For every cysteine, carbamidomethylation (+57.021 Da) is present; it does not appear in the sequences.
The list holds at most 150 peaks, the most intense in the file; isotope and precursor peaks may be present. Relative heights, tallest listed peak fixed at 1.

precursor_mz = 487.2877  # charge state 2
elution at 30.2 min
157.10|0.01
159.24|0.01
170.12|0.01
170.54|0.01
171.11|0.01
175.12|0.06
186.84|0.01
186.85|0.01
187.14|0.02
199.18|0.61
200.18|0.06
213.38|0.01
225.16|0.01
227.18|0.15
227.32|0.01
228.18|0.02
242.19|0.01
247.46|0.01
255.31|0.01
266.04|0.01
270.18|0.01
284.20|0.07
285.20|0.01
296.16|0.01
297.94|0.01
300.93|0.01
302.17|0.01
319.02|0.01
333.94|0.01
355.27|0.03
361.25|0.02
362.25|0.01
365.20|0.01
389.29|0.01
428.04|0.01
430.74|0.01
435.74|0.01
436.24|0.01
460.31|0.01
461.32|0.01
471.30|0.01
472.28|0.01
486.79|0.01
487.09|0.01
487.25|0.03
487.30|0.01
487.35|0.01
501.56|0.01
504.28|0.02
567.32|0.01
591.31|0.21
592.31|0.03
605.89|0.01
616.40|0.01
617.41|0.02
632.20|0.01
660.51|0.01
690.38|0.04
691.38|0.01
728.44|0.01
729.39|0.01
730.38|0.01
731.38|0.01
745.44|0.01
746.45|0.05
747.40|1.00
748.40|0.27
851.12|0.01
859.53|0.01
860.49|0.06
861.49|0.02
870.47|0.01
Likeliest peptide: LIGVSK[hydroxyisobutyryl]DR
Conf.: fairly high
Mods: hydroxyisobutyrylation on K6
Theoretical neutral mass: 972.5604 Da
Mass error: +0.5 ppm
Share of listed intensity explained: 85%
Assignments:
  175.12 y1 +R
  504.28 y3 +K[hydroxyisobutyryl]D
  591.31 y4 +S
  296.16 y4^2
  690.38 y5 +V
  747.40 y6 +G
  860.49 y7 +I
  430.74 y7^2
  227.18 b2 +LI
  284.20 b3 +G
  729.39 y6-H2O
  730.38 y6-NH3
  365.20 y6-H2O^2
  199.18 a2
  157.10 internal GV
  171.11 internal IG
  270.18 internal IGV
  302.17 internal SK[hydroxyisobutyryl]
  200.18 a2 M+1
  228.18 b2 M+1
  285.20 b3 M+1
  592.31 y4 M+1
  691.38 y5 M+1
  731.38 y6-NH3 M+1
  748.40 y6 M+1
  861.49 y7 M+1

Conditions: The sample: organism: Botrytis cinerea; strain: B05.10; material: mycelium; genotype: wild type; medium: YEPD; extract: anti-lactyllysine enriched tryptic peptides. The digest was prepared with trypsin. Instrument: Q Exactive HF; fragmentation: HCD.